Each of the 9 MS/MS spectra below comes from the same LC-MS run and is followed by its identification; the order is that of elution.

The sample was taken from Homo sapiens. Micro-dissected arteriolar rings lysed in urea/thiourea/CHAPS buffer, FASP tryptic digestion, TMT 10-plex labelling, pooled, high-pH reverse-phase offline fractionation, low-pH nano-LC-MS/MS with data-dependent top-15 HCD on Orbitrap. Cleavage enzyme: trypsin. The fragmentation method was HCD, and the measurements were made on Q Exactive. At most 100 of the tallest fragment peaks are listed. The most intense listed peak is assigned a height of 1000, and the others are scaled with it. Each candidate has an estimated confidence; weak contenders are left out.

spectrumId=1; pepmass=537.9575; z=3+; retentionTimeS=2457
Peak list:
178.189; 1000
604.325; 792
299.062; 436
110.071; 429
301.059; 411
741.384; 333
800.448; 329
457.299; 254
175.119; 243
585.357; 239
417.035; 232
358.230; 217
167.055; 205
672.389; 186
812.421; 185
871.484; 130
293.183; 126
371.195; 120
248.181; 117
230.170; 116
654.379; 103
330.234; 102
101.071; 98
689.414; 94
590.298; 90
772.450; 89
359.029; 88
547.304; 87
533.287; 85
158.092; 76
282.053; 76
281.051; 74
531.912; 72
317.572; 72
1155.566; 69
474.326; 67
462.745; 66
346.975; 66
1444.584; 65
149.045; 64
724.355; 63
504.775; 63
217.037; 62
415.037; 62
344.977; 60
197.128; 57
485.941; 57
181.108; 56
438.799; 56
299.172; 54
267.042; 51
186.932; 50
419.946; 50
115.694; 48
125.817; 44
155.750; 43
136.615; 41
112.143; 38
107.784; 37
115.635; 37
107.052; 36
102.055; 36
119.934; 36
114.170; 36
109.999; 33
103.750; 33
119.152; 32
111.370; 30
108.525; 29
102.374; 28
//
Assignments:
175.119 y1+ +R
547.304 y4+ +LQM
604.325 y5+ +G
741.384 y6+ +H
371.195 y6++
812.421 y7+ +A
1155.566 y10+ +QSQ
358.230 b1+ +[TMT6plex]-Q
457.299 b2+ +V
585.357 b3+ +Q
672.389 b4+ +S
800.448 b5+ +Q
871.484 b6+ +A
504.775 b7++ +H
533.287 b8++ +G
158.092 y1-NH3+
724.355 y6-NH3+
654.379 b4-H2O+
330.234 a1+
772.450 a5+
299.172 internal-GLQ
101.071 immonium Q
110.071 immonium H
230.170 whole tag
Peptide call: [TMT6plex]-QVQSQAHGLQMR, 0.99
Modifications: a TMT 6/10/11-plex tag on the N-terminus
Chemical formula: C64[13C]4H115N22[15N]O20S
Bond coverage: 9 of 11
Source protein: Structural maintenance of chromosomes protein 1A (SMC1A, Q14683)

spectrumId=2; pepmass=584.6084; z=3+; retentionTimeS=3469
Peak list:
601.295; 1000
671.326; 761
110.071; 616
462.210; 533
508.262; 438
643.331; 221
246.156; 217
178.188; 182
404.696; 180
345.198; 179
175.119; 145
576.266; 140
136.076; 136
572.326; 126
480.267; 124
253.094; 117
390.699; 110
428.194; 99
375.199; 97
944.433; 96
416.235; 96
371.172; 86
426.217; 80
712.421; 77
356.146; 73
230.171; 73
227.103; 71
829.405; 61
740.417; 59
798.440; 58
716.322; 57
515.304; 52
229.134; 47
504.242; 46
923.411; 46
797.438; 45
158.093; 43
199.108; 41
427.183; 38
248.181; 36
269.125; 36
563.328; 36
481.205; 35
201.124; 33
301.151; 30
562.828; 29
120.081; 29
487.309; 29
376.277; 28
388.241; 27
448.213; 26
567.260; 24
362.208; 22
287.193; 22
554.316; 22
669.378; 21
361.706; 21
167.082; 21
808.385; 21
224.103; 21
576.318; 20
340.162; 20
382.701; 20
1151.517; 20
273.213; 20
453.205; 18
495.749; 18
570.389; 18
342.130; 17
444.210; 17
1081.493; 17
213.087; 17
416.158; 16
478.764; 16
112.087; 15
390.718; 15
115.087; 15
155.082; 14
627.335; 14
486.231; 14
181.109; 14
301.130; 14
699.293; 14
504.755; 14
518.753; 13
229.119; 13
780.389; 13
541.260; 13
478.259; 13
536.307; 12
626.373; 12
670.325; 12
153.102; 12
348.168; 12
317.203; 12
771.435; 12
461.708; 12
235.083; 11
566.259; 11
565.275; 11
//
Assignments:
175.119 y1+ +R
246.156 y2+ +A
375.199 y3+ +E
504.242 y4+ +E
601.295 y5+ +P
301.151 y5++
716.322 y6+ +D
829.405 y7+ +L
944.433 y8+ +D
1081.493 y9+ +H
345.198 b1+ +[TMT6plex]-D
508.262 b2+ +Y
671.326 b3+ +Y
808.385 b4+ +H
404.696 b4++
923.411 b5+ +D
462.210 b5++
518.753 b6++ +L
1151.517 b7+ +D
576.266 b7++
158.093 y1-NH3+
486.231 y4-H2O+
699.293 y6-NH3+
453.205 b5-H2O++
567.260 b7-H2O++
317.203 a1+
480.267 a2+
643.331 a3+
780.389 a4+
199.108 internal-PE-CO
201.124 internal-DL-CO
213.087 internal-DP
227.103 internal-PE
229.119 internal-DL
253.094 internal-HD
301.130 internal-YH
342.130 internal-DPE
356.146 internal-PEE
416.158 internal-YHD
427.183 internal-PEEA
481.205 internal-HDLD
110.071 immonium H
112.087 immonium R-NH3
136.076 immonium Y
230.171 whole tag
Peptide call: [TMT6plex]-DYYHDLDPEEAR, 0.99
Modifications: a TMT 6/10/11-plex tag on the N-terminus
Chemical formula: C74[13C]4H111N18[15N]O27
Bond coverage: 11 of 11
Source protein: Heat shock 70 kDa protein 12B (HSPA12B, Q96MM6)

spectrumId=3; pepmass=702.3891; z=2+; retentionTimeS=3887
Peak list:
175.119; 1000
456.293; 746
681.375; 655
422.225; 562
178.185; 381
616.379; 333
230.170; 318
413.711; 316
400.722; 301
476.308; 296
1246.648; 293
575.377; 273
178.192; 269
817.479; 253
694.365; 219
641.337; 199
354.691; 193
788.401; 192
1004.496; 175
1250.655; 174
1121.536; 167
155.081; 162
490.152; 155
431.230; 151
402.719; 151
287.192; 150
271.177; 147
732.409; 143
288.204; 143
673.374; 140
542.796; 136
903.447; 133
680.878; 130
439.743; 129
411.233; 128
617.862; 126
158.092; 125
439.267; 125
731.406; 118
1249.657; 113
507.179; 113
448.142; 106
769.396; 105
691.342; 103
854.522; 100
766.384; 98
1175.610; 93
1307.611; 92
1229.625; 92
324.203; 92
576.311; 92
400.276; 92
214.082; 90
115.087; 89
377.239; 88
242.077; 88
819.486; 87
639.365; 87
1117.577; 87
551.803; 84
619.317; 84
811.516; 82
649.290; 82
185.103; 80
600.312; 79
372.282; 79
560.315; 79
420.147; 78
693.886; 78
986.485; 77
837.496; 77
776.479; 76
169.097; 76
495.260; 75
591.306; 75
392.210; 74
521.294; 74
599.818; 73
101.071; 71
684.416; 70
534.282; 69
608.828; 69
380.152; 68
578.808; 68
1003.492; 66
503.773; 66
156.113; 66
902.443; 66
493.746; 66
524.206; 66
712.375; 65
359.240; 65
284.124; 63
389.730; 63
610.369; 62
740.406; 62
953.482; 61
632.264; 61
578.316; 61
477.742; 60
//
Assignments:
175.119 y1+ +R
288.204 y2+ +I
616.379 y5+ +NTL
731.406 y6+ +D
1004.496 y9+ +GTD
1117.577 y10+ +L
287.192 b1+ +[TMT6plex]-G
400.276 b2+ +L
673.374 b5+ +GTD
788.401 b6+ +D
902.443 b7+ +N
1003.492 b8+ +T
158.092 y1-NH3+
271.177 y2-NH3+
986.485 y9-H2O+
493.746 y9-H2O++
372.282 a2+
230.170 whole tag
Peptide call: [TMT6plex]-GLGTDDNTLIR, 0.99
Modifications: a TMT 6/10/11-plex tag on the N-terminus
Chemical formula: C56[13C]4H103N16[15N]O21
Bond coverage: 8 of 10
Source protein: Annexin A4 (ANXA4, P09525)

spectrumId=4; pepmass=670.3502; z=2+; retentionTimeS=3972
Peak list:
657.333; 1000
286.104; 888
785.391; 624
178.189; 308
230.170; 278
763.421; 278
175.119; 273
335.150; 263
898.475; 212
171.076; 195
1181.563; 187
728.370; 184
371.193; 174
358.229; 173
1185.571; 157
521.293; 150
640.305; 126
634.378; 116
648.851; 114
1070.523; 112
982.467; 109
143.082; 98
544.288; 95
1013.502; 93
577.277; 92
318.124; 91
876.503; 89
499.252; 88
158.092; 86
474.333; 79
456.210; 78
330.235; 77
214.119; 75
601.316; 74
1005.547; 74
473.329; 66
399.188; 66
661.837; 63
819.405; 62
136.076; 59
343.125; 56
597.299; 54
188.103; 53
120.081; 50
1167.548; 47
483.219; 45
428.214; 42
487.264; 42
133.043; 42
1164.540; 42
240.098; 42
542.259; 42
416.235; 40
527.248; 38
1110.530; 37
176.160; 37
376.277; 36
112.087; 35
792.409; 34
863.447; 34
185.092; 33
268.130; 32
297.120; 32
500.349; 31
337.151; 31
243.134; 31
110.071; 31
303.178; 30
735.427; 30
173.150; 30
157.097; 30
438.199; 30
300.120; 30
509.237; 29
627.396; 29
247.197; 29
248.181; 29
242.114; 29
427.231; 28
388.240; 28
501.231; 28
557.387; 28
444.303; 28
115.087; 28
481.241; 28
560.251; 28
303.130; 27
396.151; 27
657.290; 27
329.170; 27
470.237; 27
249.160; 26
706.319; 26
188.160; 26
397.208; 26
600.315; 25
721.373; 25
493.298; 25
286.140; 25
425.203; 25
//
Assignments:
175.119 y1+ +R
335.150 y2+ +C[Carbamidomethyl]
577.277 y4+ +LE
706.319 y5+ +E
819.405 y6+ +L
982.467 y7+ +Y
358.229 b1+ +[TMT6plex]-Q
521.293 b2+ +Y
634.378 b3+ +L
763.421 b4+ +E
876.503 b5+ +L
1005.547 b6+ +E
158.092 y1-NH3+
318.124 y2-NH3+
560.251 y4-NH3+
483.219 y7-NH3++
330.235 a1+
493.298 a2+
735.427 a4+
661.837 precursor-NH3++
112.087 immonium R-NH3
133.043 immonium C(cam)
136.076 immonium Y
230.170 whole tag
Peptide call: [TMT6plex]-QYLELEC[Carbamidomethyl]R, 0.99
Modifications: a TMT 6/10/11-plex tag on the N-terminus and carbamidomethylation on C7
Chemical formula: C55[13C]4H95N14[15N]O18S
Bond coverage: 7 of 7
Source protein: Serine/threonine-protein kinase TAO1 (TAOK1, Q7L7X3)

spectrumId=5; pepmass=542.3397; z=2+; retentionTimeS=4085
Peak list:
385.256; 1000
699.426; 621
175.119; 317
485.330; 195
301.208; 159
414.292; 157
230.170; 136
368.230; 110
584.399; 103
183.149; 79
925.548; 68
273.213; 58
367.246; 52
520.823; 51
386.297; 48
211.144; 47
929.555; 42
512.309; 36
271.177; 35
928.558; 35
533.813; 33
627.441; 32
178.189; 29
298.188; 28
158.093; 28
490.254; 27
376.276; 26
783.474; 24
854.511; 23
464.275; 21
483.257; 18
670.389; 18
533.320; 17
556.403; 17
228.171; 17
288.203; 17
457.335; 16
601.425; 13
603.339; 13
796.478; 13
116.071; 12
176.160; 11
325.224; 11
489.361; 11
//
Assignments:
175.119 y1+ +R
288.203 y2+ +I
385.256 y3+ +P
670.389 y6+ +AVD
783.474 y7+ +I
301.208 b1+ +[TMT6plex]-A
414.292 b2+ +I
485.330 b3+ +A
584.399 b4+ +V
699.426 b5+ +D
796.478 b6+ +P
158.093 y1-NH3+
271.177 y2-NH3+
367.246 y3-H2O+
368.230 y3-NH3+
483.257 y4-NH3+
273.213 a1+
386.297 a2+
457.335 a3+
556.403 a4+
183.149 internal-PI-CO
211.144 internal-PI
230.170 whole tag
Peptide call: [TMT6plex]-AIAVDPIR, 0.95
Modifications: a TMT 6/10/11-plex tag on the N-terminus
Chemical formula: C46[13C]4H87N12[15N]O13
Bond coverage: 7 of 7

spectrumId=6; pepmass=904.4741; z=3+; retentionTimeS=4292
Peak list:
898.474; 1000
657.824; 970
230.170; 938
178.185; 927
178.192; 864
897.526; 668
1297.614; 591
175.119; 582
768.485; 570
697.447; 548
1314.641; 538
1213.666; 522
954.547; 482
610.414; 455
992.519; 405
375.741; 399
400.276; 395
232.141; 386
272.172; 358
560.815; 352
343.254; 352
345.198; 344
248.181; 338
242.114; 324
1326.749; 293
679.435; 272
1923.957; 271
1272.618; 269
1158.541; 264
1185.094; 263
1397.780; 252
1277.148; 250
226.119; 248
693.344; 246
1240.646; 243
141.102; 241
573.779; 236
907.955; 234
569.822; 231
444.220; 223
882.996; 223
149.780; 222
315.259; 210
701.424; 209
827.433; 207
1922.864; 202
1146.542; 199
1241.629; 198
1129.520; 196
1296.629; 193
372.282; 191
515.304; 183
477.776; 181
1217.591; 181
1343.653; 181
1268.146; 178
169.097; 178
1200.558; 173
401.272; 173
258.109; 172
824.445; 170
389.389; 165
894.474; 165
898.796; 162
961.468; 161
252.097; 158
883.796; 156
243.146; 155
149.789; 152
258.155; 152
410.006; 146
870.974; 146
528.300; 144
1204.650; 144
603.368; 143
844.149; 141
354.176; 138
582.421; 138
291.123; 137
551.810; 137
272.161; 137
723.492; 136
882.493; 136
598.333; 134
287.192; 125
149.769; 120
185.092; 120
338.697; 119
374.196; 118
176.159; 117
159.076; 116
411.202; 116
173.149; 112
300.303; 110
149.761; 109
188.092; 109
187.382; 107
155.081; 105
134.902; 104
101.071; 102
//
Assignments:
175.119 y1+ +R
272.172 y2+ +P
515.304 y4+ +SR
258.155 y4++
961.468 y8+
1146.542 y10+ +GQ
573.779 y10++
1217.591 y11+ +A
1314.641 y12+ +P
657.824 y12++
693.344 y13++ +A
907.955 y18++
1185.094 y24++
343.254 b1+ +[TMT6plex]-L
400.276 b2+ +G
610.414 b4+ +PL
697.447 b5+ +S
768.485 b6+ +A
897.526 b7+ +E
954.547 b8+ +G
1213.666 b11+ +TTG
1326.749 b12+ +L
1397.780 b13+ +A
1129.520 y10-NH3+
1200.558 y11-NH3+
1296.629 y12-H2O+
1297.614 y12-NH3+
679.435 b5-H2O+
315.259 a1+
372.282 a2+
582.421 a4+
898.474 precursor-H2O+++
898.796 precursor-NH3+++
141.102 internal-AP-CO
155.081 internal-GP
159.076 internal-SA
169.097 internal-AP
226.119 internal-PAG
258.109 internal-AEG
272.161 internal-LSA
354.176 internal-PAGQ
101.071 immonium Q
230.170 whole tag
Peptide call: [TMT6plex]-LGPLSAEGTTGLAPAGQTSEESRPR, 0.99
Modifications: a TMT 6/10/11-plex tag on the N-terminus
Chemical formula: C111[13C]4H192N33[15N]O41
Bond coverage: 16 of 24

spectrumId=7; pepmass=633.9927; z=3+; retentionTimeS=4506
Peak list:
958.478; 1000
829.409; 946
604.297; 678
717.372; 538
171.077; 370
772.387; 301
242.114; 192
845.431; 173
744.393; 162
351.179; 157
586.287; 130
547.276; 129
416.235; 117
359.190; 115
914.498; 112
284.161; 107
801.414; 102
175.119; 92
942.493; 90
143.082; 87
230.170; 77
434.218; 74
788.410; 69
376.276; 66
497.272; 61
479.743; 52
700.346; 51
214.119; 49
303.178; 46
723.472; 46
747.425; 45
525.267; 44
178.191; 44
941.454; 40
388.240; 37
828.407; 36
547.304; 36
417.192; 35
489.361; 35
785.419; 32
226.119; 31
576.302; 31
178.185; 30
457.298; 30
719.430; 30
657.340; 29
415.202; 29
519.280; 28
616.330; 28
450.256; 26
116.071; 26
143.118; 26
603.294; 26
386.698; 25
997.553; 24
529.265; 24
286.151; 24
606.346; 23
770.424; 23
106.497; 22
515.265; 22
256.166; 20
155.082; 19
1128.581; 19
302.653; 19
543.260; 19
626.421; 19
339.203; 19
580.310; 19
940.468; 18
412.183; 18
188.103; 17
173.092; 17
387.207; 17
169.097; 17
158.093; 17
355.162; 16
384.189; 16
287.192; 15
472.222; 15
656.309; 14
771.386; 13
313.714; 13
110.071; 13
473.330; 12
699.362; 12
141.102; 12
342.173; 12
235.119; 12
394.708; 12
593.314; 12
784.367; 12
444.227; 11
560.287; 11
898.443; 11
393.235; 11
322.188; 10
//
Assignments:
175.119 y1+ +R
303.178 y3+ +GA
434.218 y4+ +M
547.304 y5+ +L
717.372 y7+ +P[Oxidation]G
359.190 y7++
788.410 y8+ +A
394.708 y8++
845.431 y9+ +G
958.478 y10+ +P[Oxidation]
479.743 y10++
1128.581 y12+ +GI
287.192 b1+ +[TMT6plex]-G
416.235 b2+ +E
547.276 b3+ +M
604.297 b4+ +G
772.387 b6+ +PA
829.409 b7+ +G
942.493 b8+ +I
158.093 y1-NH3+
286.151 y3-NH3+
417.192 y4-NH3+
700.346 y7-NH3+
771.386 y8-NH3+
828.407 y9-NH3+
941.454 y10-NH3+
529.265 b3-H2O+
586.287 b4-H2O+
388.240 a2+
519.280 a3+
576.302 a4+
744.393 a6+
801.414 a7+
914.498 a8+
141.102 internal-PA-CO
143.082 internal-P[Oxidation]G-CO
155.082 internal-GP
169.097 internal-PA
171.077 internal-P[Oxidation]G
226.119 internal-GPA
242.114 internal-P[Oxidation]GA
284.161 internal-GIP[Oxidation]
339.203 internal-PAGI
355.162 internal-P[Oxidation]GAP[Oxidation]
412.183 internal-P[Oxidation]GAP[Oxidation]G
415.202 internal-P[Oxidation]GLM
472.222 internal-P[Oxidation]GLMG
525.267 internal-P[Oxidation]GAP[Oxidation]GL
543.260 internal-P[Oxidation]GLMGA
230.170 whole tag
Peptide call: [TMT6plex]-GEMGPAGIP[Oxidation]GAP[Oxidation]GLMGAR, 0.85; else [TMT6plex]-GEMGPAGIP[Oxidation]GAPGLM[Oxidation]GAR, 0.15
Modifications: a TMT 6/10/11-plex tag on the N-terminus, oxidation on P9 and oxidation on P12
Chemical formula: C77[13C]4H135N22[15N]O25S2
Bond coverage: 14 of 17
Source protein: Collagen alpha-1(III) chain (COL3A1, P02461)

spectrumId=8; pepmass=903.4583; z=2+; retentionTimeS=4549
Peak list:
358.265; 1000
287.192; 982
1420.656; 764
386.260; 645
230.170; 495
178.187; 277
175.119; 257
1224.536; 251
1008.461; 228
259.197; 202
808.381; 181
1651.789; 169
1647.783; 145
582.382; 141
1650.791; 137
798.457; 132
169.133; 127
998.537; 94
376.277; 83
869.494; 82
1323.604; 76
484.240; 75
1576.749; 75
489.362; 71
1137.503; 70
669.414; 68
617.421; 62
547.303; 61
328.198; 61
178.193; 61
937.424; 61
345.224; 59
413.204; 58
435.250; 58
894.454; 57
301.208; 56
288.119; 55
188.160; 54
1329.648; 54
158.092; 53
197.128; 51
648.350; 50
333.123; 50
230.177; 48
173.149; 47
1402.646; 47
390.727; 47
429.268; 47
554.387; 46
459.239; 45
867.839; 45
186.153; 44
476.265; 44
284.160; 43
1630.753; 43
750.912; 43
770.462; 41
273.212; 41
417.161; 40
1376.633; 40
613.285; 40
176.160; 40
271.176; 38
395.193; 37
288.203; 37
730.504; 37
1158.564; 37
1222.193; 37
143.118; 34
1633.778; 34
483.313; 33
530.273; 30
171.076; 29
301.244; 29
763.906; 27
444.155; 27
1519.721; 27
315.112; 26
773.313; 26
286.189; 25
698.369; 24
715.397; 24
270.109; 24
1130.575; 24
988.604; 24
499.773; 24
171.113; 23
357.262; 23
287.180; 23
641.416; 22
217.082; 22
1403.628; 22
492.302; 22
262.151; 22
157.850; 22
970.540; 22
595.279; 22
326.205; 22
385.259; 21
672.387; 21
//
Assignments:
175.119 y1+ +R
288.203 y2+ +L
345.224 y3+ +G
476.265 y4+ +M
547.303 y5+ +A
648.350 y6+ +T
808.381 y7+ +C[Carbamidomethyl]
937.424 y8+ +E
1008.461 y9+ +A
1137.503 y10+ +E
1224.536 y11+ +S
1323.604 y12+ +V
1420.656 y13+ +P
1519.721 y14+ +V
287.192 b1+ +[TMT6plex]-G
386.260 b2+ +V
483.313 b3+ +P
582.382 b4+ +V
669.414 b5+ +S
798.457 b6+ +E
869.494 b7+ +A
998.537 b8+ +E
1158.564 b9+ +C[Carbamidomethyl]
158.092 y1-NH3+
271.176 y2-NH3+
328.198 y3-NH3+
459.239 y4-NH3+
530.273 y5-NH3+
1402.646 y13-H2O+
1403.628 y13-NH3+
259.197 a1+
358.265 a2+
554.387 a4+
641.416 a5+
770.462 a6+
970.540 a8+
1130.575 a9+
894.454 precursor-H2O++
143.118 internal-GL-CO
169.133 internal-VP-CO
171.113 internal-GL
197.128 internal-VP
217.082 internal-SE
270.109 internal-SEA-H2O
284.160 internal-PVS
288.119 internal-SEA
315.112 internal-C[Carbamidomethyl]TA-H2O
333.123 internal-C[Carbamidomethyl]TA
413.204 internal-PVSE
417.161 internal-SEAE
484.240 internal-PVSEA
613.285 internal-PVSEAE
230.170 whole tag
Peptide call: [TMT6plex]-GVPVSEAEC[Carbamidomethyl]TAMGLR, 0.99
Modifications: a TMT 6/10/11-plex tag on the N-terminus and carbamidomethylation on C9
Chemical formula: C72[13C]4H129N20[15N]O25S2
Bond coverage: 14 of 14

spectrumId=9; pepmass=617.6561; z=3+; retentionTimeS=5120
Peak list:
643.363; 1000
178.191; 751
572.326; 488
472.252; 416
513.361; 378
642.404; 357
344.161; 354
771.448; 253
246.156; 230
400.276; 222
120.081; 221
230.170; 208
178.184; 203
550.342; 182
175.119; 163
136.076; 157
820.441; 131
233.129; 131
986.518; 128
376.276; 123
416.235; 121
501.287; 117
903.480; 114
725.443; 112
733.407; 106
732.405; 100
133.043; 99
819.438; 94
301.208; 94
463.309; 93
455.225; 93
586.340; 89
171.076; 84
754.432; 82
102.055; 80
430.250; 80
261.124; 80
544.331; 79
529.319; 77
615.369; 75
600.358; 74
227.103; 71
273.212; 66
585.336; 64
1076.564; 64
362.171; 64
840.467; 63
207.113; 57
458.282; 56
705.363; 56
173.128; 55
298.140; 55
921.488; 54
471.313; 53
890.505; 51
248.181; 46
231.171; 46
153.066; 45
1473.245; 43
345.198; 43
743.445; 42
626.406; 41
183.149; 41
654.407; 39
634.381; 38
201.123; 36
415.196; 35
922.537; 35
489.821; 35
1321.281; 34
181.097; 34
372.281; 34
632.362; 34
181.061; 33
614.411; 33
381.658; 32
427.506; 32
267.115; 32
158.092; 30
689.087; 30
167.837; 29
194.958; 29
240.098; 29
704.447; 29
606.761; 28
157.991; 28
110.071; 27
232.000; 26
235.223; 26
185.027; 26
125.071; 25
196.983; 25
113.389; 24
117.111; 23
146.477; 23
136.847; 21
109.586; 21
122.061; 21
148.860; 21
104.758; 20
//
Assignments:
175.119 y1+ +R
246.156 y2+ +A
472.252 y4+ +PE
585.336 y5+ +I
732.405 y6+ +F
819.438 y7+ +S
301.208 b1+ +[TMT6plex]-A
400.276 b2+ +V
513.361 b3+ +L
642.404 b4+ +E
771.448 b5+ +E
158.092 y1-NH3+
455.225 y4-NH3+
273.212 a1+
372.281 a2+
614.411 a4+
298.140 internal-PEA
102.055 immonium E
120.081 immonium F
133.043 immonium C(cam)
230.170 whole tag
Peptide call: [TMT6plex]-AVLEEC[Carbamidomethyl]TSFIPEAR, 0.99
Modifications: a TMT 6/10/11-plex tag on the N-terminus and carbamidomethylation on C6
Chemical formula: C78[13C]4H132N19[15N]O26S
Bond coverage: 11 of 13
Source protein: UMP-CMP kinase 2, mitochondrial (CMPK2, Q5EBM0)